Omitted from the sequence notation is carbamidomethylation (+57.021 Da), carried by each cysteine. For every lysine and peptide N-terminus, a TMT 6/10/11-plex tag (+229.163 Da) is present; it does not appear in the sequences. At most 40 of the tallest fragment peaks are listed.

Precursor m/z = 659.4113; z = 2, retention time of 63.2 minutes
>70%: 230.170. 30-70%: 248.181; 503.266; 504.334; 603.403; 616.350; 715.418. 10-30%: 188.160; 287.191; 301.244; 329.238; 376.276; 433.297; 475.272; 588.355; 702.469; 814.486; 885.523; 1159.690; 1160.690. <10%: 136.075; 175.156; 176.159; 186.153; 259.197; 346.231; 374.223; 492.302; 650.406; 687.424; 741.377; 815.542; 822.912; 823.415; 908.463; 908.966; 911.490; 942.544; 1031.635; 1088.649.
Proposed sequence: GSELVVAGK (weak, 50%) or GSEIVVAGK (weak, 50%)
Leucine and isoleucine cannot be told apart here.
Labelled peaks for the first candidate:
y1 376.276
y2 433.297
y3 504.334
y4 603.403
y5 702.469
y8 1031.635
b1 287.191
b2 374.223
b3 503.266
b4 616.350
b5 715.418
b6 814.486
b7 885.523
b8 942.544
a1 259.197
a2 346.231
a3 475.272
a4 588.355
a5 687.424
prec-H2O++ 650.406
cleaved tag 230.170

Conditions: The material is from Bos taurus. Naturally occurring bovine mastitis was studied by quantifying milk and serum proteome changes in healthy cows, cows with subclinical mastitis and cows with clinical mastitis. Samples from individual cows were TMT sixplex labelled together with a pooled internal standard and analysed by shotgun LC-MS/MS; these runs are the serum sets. Conditions of this sample: material: serum. Enzyme: trypsin. The peptides were measured on Q Exactive.